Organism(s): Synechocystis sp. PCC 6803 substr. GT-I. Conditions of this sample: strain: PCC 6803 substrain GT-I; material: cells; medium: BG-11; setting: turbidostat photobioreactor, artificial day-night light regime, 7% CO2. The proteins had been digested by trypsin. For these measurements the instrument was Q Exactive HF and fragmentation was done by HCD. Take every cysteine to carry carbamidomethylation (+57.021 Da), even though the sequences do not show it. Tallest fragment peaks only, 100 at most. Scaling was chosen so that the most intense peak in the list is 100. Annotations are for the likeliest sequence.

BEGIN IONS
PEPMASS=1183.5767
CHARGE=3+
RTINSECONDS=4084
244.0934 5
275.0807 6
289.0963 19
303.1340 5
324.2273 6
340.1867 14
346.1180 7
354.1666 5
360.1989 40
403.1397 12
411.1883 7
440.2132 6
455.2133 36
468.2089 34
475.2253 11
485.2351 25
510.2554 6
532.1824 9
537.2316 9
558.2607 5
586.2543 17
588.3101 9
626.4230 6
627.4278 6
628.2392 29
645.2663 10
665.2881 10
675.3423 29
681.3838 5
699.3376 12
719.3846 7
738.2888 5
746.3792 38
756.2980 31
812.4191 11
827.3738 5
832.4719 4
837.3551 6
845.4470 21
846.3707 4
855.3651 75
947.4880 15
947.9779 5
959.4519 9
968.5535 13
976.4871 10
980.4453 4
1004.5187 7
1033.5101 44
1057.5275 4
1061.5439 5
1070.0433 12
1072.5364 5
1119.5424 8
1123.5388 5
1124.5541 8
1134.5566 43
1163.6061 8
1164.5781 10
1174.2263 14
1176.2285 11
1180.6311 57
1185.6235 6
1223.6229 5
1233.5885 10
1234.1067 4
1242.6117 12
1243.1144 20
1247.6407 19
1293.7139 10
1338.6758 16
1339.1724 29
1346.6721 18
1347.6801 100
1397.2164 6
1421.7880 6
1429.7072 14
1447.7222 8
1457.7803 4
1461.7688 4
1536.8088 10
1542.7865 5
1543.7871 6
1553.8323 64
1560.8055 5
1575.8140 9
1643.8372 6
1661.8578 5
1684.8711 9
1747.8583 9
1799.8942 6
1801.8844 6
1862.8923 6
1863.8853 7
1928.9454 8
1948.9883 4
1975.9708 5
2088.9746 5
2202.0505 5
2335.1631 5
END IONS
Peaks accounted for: 360.1989: y3 +GQR, 475.2253: y4 +D, 588.3101: y5 +L, 675.3423: y6 +S, 746.3792: y7 +A, 845.4470: y8 +V, 976.4871: y9 +M, 1033.5101: y10 +G, 1134.5566: y11 +T, 1247.6407: y12 +L, 1461.7688: y14 +LT, 1575.8140: y15 +N, 1747.8583: y17 +GD, 1862.8923: y18 +D, 1975.9708: y19 +L, 1242.6117: y24++, 1347.6801: y26++ +PI, 1397.2164: y27++ +V, 354.1666: b3 +[Gln->pyro-Glu]-QLE, 411.1883: b4 +G, 468.2089: b5 +G, 628.2392: b6 +C, 756.2980: b7 +Q, 855.3651: b8 +V, 1234.1067: y24-NH3++, 1338.6758: y26-H2O++, 1339.1724: y26-NH3++, 738.2888: b7-H2O, 837.3551: b8-H2O, 440.2132: a5, 827.3738: a8, 244.0934: int. EGG, 275.0807: int. GGC, 289.0963: int. CQ, 346.1180: int. GCQ, 403.1397: int. GGCQ, 1243.1144: y24++ M+1, 1863.8853: y18 M+1
ID: [Gln->pyro-Glu]-QLEGGCQVPIGVNTHLDGDNLTLTGMVASLDGQR
P(correct): 0.99
Lower-ranked matches: nothing close
Modified residues: cyclisation to pyroglutamate on the N-terminus
Formula: C148H242N44O53S2
Calculated monoisotopic mass: 3547.7035 Da
Explained intensity: 54%
Bonds covered: 22 of 33
Protein match: Porphobilinogen deaminase (hemC, P73660)
Residues: 244-277
Order taken from the database: Q1-E3, P9-I10, G11-H15, G18-D19, L21-T22, G32-R34